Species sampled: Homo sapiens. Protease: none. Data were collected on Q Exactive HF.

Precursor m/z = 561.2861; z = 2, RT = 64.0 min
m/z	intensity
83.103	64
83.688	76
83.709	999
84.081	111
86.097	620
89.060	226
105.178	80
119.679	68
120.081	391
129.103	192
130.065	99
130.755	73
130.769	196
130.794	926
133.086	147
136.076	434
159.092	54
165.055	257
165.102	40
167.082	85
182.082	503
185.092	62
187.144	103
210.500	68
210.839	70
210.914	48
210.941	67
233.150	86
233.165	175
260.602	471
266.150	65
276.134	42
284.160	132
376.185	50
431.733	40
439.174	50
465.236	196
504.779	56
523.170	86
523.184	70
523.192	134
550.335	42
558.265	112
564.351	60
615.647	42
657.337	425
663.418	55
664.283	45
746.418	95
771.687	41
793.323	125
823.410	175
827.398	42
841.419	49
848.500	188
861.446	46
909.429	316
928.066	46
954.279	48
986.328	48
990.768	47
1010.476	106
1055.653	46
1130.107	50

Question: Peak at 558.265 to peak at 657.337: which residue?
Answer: The separation is 99.072, consistent with valine (V) at residue mass 99.068.

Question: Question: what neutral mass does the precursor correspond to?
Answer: It is 1120.558 Da, since (m/z − 1.00728) × 2 gives that value.

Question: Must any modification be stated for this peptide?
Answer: No, none to report.

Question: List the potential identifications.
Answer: NKWEVPSVY (secure, 98%)

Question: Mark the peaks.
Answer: imm K-NH3 (84.081) | imm Y (136.076) | imm W (159.092) | y1+ (182.082) | y4+ (465.236) | b4+ (558.265) | b5+ (657.337) | b7-H2O+ (823.410) | b7+ (841.419)

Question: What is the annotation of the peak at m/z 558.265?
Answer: For m/z 558.265, the assignment is b4+: the first 4 residues (NKWE), charge 1+.